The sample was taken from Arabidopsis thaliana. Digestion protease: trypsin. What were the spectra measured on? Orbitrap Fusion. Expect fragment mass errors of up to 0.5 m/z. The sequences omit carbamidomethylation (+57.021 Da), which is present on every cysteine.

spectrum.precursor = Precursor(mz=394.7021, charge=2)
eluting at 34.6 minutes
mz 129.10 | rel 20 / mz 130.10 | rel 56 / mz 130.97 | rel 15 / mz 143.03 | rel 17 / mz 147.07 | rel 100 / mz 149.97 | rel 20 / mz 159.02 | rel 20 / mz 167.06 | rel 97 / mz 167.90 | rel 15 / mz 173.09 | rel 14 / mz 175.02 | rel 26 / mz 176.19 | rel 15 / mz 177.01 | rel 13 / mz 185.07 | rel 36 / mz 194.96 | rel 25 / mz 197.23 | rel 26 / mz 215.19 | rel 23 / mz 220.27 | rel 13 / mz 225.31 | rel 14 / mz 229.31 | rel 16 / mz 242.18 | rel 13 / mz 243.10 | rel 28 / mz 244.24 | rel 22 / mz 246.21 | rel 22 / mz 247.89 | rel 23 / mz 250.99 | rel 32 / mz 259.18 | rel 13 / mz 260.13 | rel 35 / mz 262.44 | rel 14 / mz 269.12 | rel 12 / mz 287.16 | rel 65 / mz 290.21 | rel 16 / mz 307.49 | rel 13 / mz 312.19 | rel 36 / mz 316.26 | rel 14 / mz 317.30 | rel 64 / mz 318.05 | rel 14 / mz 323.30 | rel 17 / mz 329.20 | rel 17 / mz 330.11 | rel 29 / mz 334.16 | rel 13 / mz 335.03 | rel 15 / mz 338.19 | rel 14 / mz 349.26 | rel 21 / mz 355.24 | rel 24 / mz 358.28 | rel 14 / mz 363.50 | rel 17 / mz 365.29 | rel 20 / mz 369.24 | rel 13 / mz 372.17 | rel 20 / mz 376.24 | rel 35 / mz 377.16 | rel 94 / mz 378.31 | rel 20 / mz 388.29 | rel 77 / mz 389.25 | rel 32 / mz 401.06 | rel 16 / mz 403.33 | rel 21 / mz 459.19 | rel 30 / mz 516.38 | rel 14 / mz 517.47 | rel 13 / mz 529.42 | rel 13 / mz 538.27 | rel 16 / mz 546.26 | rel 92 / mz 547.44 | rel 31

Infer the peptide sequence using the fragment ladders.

The precursor, m/z 394.7021 with charge state 2+, has neutral mass 787.390 Da.

The y-ion series, read from the C-terminus, with a start of 19.018 (water plus a proton):
y1 147.07: +128.05 = K/Q
y2 260.13: +113.06 = L/I
y3 317.30: +57.17 = G
y4 388.29: +70.99 = A
y5 459.19: +70.90 = A
y6 546.26: +87.07 = S
Between the last y ion and the whole peptide (MH+): 242.14 = a gap that fits E + L/I, or K/Q + N (order open)

b ladder (N-terminus first), start = proton (1.007):
b2 243.10: +242.09 = a gap that fits E + L/I, or K/Q + N (order open)
b3 330.11: +87.01 = S
b4 401.06: +70.95 = A

Reading, N- to C-terminus: <gap 242.09>SAAGL(K/Q) (unresolved stretches are given as masses). L stands for leucine or isoleucine, which have the same mass.

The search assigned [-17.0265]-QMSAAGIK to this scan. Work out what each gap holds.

[-17.0265]-QM weighs 242.073, for the gap of 242.09.
The peptide's calculated mass is 787.390 Da.

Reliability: confident, 99%
Interpreted peaks:
ion	m/z
y1-H2O	129.10
y1	147.07
y2-H2O	242.18
b2	243.10
y2	260.13
y3	317.30
b3	330.11
y4	388.29
b4	401.06
y5	459.19
y6	546.26
y6 isotope	547.44